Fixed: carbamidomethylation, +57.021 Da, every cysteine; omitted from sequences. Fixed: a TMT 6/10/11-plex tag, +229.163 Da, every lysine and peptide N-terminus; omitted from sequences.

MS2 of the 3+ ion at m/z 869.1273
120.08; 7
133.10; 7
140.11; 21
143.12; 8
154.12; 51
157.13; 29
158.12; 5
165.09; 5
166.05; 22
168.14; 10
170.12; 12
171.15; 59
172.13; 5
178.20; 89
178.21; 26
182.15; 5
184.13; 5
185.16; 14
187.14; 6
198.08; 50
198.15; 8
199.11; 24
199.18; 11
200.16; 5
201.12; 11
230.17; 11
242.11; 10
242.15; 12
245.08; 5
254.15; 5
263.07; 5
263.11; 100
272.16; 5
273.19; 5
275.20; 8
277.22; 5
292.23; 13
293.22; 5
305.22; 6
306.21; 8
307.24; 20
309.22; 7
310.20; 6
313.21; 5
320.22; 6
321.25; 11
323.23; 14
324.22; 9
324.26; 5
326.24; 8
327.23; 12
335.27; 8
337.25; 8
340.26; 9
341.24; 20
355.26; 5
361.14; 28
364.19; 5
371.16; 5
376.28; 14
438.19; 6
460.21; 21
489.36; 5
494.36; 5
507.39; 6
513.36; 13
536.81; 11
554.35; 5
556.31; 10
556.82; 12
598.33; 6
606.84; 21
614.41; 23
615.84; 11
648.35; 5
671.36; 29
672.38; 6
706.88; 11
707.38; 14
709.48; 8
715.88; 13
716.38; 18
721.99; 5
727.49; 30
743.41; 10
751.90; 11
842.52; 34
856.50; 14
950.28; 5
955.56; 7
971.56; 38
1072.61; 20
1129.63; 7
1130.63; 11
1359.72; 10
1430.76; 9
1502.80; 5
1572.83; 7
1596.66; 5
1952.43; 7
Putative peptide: AVLTIDETGTEAAAVTVLQMVPM(+15.99) (prob. 98%)
Mods: oxidation on M23
Elemental formula: C110[13C]4H194N25[15N]O38S2
Precursor mass error: +0.3 ppm
Bond coverage: 12 of 22
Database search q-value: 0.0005
Protein: Alpha-1-antitrypsin 1-1 (Serpina1a, P07758)
Organism: Mus musculus
Neutral mass: 2604.360 Da
Residues whose order the peaks leave open: A1-L3, T10-E11, V15-V21
Fragment assignments: y1 at 166.05, y2 at 263.11, b3 at 513.36, b4 at 614.41, b5 at 727.49, b6 at 842.52, b7 at 971.56, b8 at 1072.61, b9 at 1129.63, b11 at 1359.72, b12 at 1430.76, b14 at 1572.83, y2-CH4SO at 199.11, b5-H2O at 709.48, int. AAV at 242.15, int. AVT-H2O at 254.15, int. AVT at 272.16, intact tag at 230.17

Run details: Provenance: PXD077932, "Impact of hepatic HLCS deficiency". The biological material was derived from Mus musculus. Sample details: run type: fraction series; material: liver; genotype: Hlcs floxed; time: 24 h fasted; tmt mix: eGFP-injected control and iCre-injected Hlcs liver knockout; fraction: 5. The digestion used trypsin. These are HCD spectra acquired on Orbitrap Fusion Lumos.